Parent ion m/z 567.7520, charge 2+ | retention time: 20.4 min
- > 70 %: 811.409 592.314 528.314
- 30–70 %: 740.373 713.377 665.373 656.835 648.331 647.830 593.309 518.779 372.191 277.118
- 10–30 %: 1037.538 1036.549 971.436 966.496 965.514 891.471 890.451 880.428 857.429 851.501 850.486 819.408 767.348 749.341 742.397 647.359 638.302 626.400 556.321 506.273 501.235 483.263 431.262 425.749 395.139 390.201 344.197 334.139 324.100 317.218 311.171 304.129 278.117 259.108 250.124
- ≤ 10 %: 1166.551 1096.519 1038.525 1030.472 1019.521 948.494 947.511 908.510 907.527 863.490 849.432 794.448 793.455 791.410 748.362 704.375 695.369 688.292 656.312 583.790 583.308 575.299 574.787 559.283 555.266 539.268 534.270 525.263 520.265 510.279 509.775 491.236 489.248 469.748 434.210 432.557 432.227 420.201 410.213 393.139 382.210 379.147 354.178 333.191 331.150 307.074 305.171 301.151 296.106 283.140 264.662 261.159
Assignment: YC[Carbamidomethyl]AFSPSFR - probable, 90%
Monoisotopic mass: 1133.4964 Da
Matched intensity: 17%
Organism: Myxococcus xanthus
Measured neutral mass: 1133.489 Da
Fragment assignments: {"y7": 811.41, "y5": 593.31, "y6": 740.37, "b2": 324.10, "y4": 506.27, "y8": 971.44, "b3": 395.14, "a2": 296.11, "y5-H2O": 575.30, "y4-NH3": 489.25}
Likely also present: EFLEFADGKHPNVAK (3+), giving b2 277.12, y3 317.22, b3 390.20, y4 431.26, y5 528.31, y6 665.37, y8 850.49, y9 965.51, y10 1036.55

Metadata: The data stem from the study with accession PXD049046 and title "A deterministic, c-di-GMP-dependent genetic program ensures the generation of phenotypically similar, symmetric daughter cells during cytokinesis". Biological source: Myxococcus xanthus. Recorded for this sample: material: cells; treatment: biotin 100 µM and cephalexin 35 µg/ml; time: 4 h; medium: 1% CTT liquid medium; extract: streptavidin enrichment of biotinylated proteins, on-bead tryptic digest. Peptides were produced with trypsin as the protease. Spectra from Orbitrap Exploris 480, fragmentation method HCD.